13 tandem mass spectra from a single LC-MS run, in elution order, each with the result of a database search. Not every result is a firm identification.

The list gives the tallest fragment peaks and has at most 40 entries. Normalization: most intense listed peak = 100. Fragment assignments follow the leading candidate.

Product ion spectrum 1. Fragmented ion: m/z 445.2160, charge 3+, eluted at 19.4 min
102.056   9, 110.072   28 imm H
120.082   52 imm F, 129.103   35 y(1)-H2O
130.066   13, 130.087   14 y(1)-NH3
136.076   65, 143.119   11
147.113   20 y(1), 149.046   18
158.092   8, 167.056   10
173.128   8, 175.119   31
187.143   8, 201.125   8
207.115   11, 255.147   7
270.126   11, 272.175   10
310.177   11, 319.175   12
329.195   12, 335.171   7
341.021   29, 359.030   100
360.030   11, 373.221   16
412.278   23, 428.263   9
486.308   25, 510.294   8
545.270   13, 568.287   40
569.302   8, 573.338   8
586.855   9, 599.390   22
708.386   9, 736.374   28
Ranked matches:
* M[+15.9949]FADDLHNLNK (tentative, 60%)
* FPTLC[+57.0215]NQYYK (doubtful, 5%)
* something else (doubtful, 35%)
More than one peptide fits the precursor and some of the fragments.
Probable second peptide in the scan: RPQADPALLTPR (3+), giving 175.119 y(1); 373.221 y(3); 568.287 b(5); 599.390 y(5); 736.374 b(7)

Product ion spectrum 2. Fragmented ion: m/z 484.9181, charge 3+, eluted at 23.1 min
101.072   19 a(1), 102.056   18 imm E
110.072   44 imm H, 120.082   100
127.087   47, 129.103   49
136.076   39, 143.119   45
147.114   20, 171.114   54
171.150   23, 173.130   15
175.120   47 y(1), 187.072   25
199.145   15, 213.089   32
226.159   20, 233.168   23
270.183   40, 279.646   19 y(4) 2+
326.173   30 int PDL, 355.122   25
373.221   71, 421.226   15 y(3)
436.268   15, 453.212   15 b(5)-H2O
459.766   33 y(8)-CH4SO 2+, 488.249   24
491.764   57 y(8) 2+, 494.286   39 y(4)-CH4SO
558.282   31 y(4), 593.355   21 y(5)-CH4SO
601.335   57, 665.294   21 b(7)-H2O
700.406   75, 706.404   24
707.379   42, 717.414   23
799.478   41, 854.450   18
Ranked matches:
* QGEGVPDLVHVM[+15.9949]R (fairly confident, 90%)

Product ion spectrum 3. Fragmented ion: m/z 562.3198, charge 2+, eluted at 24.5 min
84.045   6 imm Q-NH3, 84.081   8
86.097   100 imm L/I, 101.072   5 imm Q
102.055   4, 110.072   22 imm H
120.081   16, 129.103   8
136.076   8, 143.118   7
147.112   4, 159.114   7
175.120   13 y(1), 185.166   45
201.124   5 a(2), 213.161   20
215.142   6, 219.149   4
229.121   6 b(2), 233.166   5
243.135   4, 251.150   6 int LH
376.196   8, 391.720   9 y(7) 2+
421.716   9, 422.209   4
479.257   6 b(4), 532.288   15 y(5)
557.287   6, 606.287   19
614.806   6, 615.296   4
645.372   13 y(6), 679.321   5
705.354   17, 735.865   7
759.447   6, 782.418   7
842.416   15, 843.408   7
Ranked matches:
* DLLHIGTQAR (confident, 99%)

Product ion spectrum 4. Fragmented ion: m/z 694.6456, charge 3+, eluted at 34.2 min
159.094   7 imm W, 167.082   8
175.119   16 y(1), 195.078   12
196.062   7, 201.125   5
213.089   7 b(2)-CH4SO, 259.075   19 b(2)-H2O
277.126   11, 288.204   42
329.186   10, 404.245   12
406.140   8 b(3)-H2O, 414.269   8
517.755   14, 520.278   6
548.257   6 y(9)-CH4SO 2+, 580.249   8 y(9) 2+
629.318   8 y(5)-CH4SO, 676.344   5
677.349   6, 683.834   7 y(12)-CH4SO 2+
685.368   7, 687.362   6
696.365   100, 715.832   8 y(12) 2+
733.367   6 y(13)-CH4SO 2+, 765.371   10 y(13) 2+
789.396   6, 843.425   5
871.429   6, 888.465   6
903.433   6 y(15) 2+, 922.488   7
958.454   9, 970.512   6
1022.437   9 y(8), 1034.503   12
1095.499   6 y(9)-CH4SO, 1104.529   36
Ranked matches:
* EM[+15.9949]FEVTGLHDVDQGWM[+15.9949]R (fairly confident, 90%)

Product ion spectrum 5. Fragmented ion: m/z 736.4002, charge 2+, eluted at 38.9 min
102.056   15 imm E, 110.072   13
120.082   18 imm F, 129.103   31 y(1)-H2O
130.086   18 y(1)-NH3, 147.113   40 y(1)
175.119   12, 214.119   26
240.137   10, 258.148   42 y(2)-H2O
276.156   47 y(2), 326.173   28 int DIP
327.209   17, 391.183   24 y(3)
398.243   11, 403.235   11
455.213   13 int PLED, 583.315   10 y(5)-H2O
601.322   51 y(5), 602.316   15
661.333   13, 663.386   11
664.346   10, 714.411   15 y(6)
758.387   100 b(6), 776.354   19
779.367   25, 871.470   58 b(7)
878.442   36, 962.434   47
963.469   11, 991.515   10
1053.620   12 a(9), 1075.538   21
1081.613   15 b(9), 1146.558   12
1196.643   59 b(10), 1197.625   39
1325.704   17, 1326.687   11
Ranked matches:
* RFPLEDIPLDEK (fairly confident, 90%)
Probable second peptide in the scan: VNLAIWDTAGQER (2+), giving 175.119 y(1); 214.119 b(2); 398.243 b(4); 661.333 y(6); 776.354 y(7); 962.434 y(8); 1146.558 y(10)

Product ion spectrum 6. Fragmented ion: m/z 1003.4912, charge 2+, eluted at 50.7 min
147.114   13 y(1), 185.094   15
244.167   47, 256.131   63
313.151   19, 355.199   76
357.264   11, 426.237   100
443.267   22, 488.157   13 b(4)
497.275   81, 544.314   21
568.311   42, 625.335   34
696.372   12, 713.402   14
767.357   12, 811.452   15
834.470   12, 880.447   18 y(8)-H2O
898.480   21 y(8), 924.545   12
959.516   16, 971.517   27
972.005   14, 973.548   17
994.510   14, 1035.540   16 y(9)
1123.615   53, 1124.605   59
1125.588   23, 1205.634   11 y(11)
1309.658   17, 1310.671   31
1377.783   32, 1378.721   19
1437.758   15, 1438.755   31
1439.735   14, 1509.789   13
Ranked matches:
* ENDEIEAGIHGLVSM[+15.9949]TFK (fairly confident, 90%)

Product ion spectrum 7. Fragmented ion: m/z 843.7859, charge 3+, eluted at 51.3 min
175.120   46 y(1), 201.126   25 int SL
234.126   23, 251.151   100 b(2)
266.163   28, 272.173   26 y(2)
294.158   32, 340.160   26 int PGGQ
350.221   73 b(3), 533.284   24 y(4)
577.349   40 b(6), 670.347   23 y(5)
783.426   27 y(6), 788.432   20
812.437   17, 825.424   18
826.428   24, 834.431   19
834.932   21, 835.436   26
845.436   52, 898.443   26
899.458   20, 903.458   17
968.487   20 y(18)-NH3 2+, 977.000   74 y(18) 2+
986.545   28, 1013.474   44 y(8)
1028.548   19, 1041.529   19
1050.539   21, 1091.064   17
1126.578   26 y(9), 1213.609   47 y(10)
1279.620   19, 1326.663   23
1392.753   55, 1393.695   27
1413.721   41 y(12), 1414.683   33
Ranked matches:
* LHVVGAPGGQSLSLSLDDLHNFPR (confident, 99%)

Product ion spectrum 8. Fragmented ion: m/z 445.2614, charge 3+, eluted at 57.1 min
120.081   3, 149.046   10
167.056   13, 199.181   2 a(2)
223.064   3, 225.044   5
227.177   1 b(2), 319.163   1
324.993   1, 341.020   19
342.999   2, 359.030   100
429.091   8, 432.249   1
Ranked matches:
* LLVPYLM[+15.9949]EAIR (tentative, 60%)
* something else (tentative, 40%)

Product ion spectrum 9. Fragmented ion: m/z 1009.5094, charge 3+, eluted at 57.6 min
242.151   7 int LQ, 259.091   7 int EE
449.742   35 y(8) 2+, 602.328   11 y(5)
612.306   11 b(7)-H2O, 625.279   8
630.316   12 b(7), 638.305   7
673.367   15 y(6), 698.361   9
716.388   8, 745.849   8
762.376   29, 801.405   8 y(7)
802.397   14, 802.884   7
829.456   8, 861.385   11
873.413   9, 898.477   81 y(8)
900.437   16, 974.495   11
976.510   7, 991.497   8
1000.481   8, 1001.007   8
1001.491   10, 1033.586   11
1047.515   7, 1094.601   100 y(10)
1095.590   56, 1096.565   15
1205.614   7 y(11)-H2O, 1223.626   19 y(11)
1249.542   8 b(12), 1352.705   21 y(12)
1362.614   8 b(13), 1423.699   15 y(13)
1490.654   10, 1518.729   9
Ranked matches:
* LLGSDGSPLM[+15.9949]DM[+15.9949]LQLAEEPVPQAGQELR (fairly confident, 90%)

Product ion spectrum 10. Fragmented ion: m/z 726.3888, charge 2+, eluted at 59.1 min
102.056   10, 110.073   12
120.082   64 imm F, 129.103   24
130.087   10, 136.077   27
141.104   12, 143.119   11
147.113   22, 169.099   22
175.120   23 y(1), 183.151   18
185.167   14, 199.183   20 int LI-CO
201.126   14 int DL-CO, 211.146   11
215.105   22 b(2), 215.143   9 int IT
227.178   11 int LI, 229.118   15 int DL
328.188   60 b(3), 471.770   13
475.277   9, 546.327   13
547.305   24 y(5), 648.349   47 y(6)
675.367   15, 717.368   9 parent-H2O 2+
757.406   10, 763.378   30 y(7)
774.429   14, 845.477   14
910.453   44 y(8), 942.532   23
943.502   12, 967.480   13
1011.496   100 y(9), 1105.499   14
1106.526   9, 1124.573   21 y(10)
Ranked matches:
* VDLITFDTPFAGR (confident, 99%)

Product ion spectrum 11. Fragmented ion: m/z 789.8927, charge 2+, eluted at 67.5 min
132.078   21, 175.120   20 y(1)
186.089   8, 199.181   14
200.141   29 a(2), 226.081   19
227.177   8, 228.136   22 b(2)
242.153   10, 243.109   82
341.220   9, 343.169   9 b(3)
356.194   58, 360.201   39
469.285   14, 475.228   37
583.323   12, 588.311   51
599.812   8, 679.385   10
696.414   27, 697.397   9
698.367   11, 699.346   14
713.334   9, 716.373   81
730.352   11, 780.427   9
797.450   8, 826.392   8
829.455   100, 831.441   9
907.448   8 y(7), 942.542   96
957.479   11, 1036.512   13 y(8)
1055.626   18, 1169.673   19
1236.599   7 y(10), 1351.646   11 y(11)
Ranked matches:
* NLDSLEEDLDFLR (fairly confident, 90%)
Probable second peptide in the scan: NQILNLTTDNANILLQIDNAR (3+), giving 243.109 b(2); 356.194 b(3); 360.201 y(3); 475.228 y(4); 583.323 b(5); 588.311 y(5); 716.373 y(6); 829.455 y(7); 942.542 y(8); 1055.626 y(9); 1169.673 y(10)

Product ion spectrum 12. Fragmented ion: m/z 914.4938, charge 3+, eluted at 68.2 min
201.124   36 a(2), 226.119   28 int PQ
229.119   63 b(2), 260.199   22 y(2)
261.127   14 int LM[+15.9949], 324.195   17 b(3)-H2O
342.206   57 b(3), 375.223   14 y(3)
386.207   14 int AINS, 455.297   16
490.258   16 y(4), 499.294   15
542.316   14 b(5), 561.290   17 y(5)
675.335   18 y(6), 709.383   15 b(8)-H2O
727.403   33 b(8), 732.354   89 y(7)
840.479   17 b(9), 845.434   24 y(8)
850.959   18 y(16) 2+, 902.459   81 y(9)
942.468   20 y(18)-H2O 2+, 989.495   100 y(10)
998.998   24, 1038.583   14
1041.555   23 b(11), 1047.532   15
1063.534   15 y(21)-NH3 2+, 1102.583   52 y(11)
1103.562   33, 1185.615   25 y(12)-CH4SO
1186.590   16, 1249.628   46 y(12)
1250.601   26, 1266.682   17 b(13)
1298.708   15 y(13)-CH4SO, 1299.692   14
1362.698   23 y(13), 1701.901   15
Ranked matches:
* EVILSGGAINSPQLLM[+15.9949]LSGIGNADDLK (confident, 99%)

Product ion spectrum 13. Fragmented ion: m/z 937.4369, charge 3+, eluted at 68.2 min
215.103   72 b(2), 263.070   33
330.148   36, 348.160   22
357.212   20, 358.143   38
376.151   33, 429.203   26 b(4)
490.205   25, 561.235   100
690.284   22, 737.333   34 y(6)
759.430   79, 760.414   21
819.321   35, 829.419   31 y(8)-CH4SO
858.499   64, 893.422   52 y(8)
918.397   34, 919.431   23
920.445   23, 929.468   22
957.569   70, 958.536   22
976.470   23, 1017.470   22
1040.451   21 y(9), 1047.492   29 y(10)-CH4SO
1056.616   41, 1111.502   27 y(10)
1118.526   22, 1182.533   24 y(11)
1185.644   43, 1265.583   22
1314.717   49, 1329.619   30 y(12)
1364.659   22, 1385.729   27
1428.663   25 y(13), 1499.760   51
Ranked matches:
* DVVDYSEENFAIVFAAM[+15.9949]GVNM[+15.9949]ETAR (fairly confident, 90%)

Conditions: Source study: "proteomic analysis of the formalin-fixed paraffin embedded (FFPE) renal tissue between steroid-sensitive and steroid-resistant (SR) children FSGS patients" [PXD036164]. Taxon: Homo sapiens. Recorded for this sample: material: kidney biopsy, formalin-fixed paraffin-embedded; clinical group: focal segmental glomerulosclerosis (children). Digest: trypsin. The measurements used Q Exactive HF as the mass spectrometer and HCD for fragmentation.